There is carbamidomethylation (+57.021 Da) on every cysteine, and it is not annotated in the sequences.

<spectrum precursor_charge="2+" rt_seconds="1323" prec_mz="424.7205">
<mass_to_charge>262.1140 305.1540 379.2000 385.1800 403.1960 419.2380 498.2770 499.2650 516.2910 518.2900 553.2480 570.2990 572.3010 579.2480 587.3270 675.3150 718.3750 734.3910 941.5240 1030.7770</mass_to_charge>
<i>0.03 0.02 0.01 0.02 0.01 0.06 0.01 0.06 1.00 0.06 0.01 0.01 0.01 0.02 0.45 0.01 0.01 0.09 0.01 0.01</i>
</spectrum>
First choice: GGFAPIMR (confidence 0.99)
Calculated mass: 847.4374 Da | Precursor error: -12.9 ppm | Share of listed intensity explained: 89% | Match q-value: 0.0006 | From protein: Uncharacterized protein (PDIGIT_LOCUS13485, A0A9W4XQA0) | Residues: 72-79 | Observed mass: 847.426 Da | Order taken from the database: I6-R8
Assignments:
516.2910: y4
587.3270: y5
734.3910: y6
499.2650: y4-NH3
419.2380: y3
262.1140: b3
570.2990: y5-NH3
498.2770: y4-H2O

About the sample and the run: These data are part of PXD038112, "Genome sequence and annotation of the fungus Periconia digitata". Source species: Periconia digitata. The sample: strain: Y3 (CNCM I-4278); material: mycelium. The enzyme used for digestion was trypsin. The peptides were measured on timsTOF Pro.